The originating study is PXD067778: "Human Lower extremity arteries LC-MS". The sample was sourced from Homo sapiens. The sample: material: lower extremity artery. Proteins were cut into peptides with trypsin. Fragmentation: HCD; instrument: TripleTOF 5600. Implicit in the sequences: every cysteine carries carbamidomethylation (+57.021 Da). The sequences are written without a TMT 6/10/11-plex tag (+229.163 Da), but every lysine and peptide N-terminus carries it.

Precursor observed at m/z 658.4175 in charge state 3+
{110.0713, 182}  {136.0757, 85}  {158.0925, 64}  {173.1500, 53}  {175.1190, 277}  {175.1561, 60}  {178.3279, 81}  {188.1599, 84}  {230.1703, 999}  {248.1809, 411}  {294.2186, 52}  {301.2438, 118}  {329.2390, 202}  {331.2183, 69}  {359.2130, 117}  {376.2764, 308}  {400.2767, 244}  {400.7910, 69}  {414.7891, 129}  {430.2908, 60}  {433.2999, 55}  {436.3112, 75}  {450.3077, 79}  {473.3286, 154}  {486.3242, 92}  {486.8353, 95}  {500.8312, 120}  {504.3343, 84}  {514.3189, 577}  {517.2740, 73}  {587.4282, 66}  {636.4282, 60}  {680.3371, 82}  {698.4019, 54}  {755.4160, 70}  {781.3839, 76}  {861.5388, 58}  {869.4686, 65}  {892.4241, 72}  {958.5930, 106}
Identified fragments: 376.2764 y1 +K, 504.3343 y2 +Q, 587.4282 b1 +K, 294.2186 b1(2+), 414.7891 b3(2+) +LQ, 450.3077 b4(2+) +A, 500.8312 b5(2+) +T, 486.3242 y2-H2O, 230.1703 cleaved tag
Peptide call: KLQATVQELQK 0.90
Chemical formula: C80[13C]12H160N19[15N]3O24
Precursor error: +0.9 ppm
Explained intensity: 33%
Bond coverage: 6 of 10
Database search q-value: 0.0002
Protein match: Coronin-1A (CORO1A, P31146)
Location: 439-449
Precursor neutral mass: 1972.231 Da
Residues whose order the peaks leave open: L2-Q3, V6-L9